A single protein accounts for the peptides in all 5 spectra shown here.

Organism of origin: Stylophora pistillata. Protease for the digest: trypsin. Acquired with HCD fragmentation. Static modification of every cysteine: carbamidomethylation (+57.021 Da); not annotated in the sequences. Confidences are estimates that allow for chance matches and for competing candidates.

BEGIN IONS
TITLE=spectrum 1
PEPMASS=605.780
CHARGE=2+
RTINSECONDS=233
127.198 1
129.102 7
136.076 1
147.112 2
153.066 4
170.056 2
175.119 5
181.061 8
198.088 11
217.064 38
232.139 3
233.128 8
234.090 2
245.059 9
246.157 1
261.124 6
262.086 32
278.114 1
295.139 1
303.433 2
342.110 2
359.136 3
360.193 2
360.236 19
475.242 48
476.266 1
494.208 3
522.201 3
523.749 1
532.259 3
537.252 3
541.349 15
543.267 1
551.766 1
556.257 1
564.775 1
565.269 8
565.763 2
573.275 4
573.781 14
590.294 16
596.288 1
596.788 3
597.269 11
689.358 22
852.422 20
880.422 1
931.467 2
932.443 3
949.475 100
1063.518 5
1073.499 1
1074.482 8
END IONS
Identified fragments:
175.12	y1+ +R
232.14	y2+ +G
360.24	y3+ +K
590.29	y5+ +DD
689.36	y6+ +V
852.42	y7+ +Y
949.48	y8+ +P
475.24	y8++
1063.52	y9+ +N
532.26	y9++
262.09	b2+ +M[Oxidation]N
359.14	b3+ +P
522.20	b4+ +Y
931.47	y8-H2O+
932.44	y8-NH3+
523.75	y9-NH3++
198.09	b2-CH4SO+
245.06	b2-NH3+
295.14	b3-CH4SO+
342.11	b3-NH3+
234.09	a2+
494.21	a4+
573.78	parent-CH4SO++
597.27	parent-NH3++
233.13	internal PY-CO
261.12	internal PY
360.19	internal PYV
136.08	immonium Y
Candidates, best first:
#1 M[Oxidation]NPYVDDKGR	0.99

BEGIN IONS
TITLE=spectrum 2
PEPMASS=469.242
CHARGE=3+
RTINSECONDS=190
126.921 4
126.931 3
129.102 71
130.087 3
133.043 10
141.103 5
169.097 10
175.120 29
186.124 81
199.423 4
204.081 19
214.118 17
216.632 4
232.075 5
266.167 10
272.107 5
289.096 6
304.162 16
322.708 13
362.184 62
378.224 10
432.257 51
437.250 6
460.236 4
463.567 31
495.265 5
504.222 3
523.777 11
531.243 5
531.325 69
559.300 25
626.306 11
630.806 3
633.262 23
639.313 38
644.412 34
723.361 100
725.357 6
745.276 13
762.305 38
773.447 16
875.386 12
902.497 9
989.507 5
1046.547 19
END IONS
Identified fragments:
175.12	y1+ +R
304.16	y2+ +E
432.26	y3+ +K
216.63	y3++
531.33	y4+ +V
266.17	y4++
644.41	y5+ +I
322.71	y5++
773.45	y6+ +E
902.50	y7+ +E
989.51	y8+ +S
495.27	y8++
1046.55	y9+ +G
523.78	y9++
559.30	y10++ +A
639.31	y11++ +C
504.22	b5+
633.26	b6+ +E
762.31	b7+ +E
875.39	b8+ +I
378.22	y6-H2O++
630.81	y11-NH3++
272.11	b2-NH3+
745.28	b7-NH3+
463.57	parent-NH3+++
204.08	internal CA-CO
232.08	internal CA
289.10	internal CAG
133.04	immonium C(cam)
Candidates, best first:
#1 KCAGSEEIVKER	0.99

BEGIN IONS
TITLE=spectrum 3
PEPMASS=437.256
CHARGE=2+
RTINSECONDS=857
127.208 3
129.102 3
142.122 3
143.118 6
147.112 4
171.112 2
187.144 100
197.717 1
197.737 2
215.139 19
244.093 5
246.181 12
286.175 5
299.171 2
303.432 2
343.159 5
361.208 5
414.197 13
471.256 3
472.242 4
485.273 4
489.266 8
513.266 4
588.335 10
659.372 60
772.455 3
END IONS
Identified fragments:
147.11	y1+ +K
246.18	y2+ +V
361.21	y3+ +D
489.27	y4+ +Q
588.34	y5+ +V
659.37	y6+ +A
772.46	y7+ +L
215.14	b2+ +TL
286.18	b3+ +A
129.10	y1-H2O+
471.26	y4-H2O+
472.24	y4-NH3+
187.14	a2+
143.12	internal AV-CO
171.11	internal AV
244.09	internal QD
299.17	internal AVQ
343.16	internal VQD
414.20	internal AVQD
Candidates, best first:
#1 TLAVQDVK	0.99

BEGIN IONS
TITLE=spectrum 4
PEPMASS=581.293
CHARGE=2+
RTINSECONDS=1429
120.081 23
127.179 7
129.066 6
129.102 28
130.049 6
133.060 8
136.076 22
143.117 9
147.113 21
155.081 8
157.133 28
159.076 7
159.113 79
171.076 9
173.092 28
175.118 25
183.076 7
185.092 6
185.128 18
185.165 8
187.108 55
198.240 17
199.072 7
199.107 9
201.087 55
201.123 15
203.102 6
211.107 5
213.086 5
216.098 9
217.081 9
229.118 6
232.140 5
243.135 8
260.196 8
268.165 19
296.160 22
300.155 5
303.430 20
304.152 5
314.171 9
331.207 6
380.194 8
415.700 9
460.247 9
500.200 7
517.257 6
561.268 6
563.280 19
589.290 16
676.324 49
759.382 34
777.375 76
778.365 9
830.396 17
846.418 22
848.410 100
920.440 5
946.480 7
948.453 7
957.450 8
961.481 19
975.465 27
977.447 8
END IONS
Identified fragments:
175.12	y1+ +R
232.14	y2+ +G
331.21	y3+ +V
460.25	y4+ +E
589.29	y5+ +E
676.32	y6+ +S
777.38	y7+ +T
848.41	y8+ +A
961.48	y9+ +I
201.09	b2+ +EA
314.17	b3+ +I
830.40	y8-H2O+
415.70	y8-H2O++
183.08	b2-H2O+
296.16	b3-H2O+
173.09	a2+
157.13	internal AI-CO
185.13	internal AI
199.07	internal SE-H2O
201.12	internal EV-CO
211.11	internal EV-H2O
217.08	internal SE
229.12	internal EV
Candidates, best first:
#1 EAIATSEEVGR	0.99

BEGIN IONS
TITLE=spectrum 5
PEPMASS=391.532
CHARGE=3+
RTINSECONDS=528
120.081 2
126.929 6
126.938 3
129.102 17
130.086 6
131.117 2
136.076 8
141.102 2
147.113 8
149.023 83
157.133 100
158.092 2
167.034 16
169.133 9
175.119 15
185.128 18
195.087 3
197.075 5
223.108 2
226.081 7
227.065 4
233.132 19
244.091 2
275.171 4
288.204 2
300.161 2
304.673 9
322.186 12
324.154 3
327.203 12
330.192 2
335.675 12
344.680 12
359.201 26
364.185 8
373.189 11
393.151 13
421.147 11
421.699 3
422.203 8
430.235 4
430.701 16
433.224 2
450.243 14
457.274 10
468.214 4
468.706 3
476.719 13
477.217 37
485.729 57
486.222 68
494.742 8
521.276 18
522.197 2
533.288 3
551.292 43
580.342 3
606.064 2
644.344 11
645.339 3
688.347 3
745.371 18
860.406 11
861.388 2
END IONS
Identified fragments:
175.12	y1+ +R
322.19	y2+ +F
450.24	y3+ +Q
551.29	y4+ +T
688.35	y5+ +H
344.68	y5++
745.37	y6+ +G
373.19	y6++
860.41	y7+ +D
430.70	y7++
494.74	y8++ +Q
185.13	b2+ +AL
158.09	y1-NH3+
433.22	y3-NH3+
533.29	y4-H2O+
335.68	y5-H2O++
364.19	y6-H2O++
421.70	y7-H2O++
485.73	y8-H2O++
486.22	y8-NH3++
468.21	b5-NH3+
157.13	a2+
195.09	internal GH
244.09	internal QD
120.08	immonium F
Candidates, best first:
#1 ALQDGHTQFR	0.99

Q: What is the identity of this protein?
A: Spectrin alpha chain, non-erythrocytic 1 (Sptan1, A0A2B4S4N9).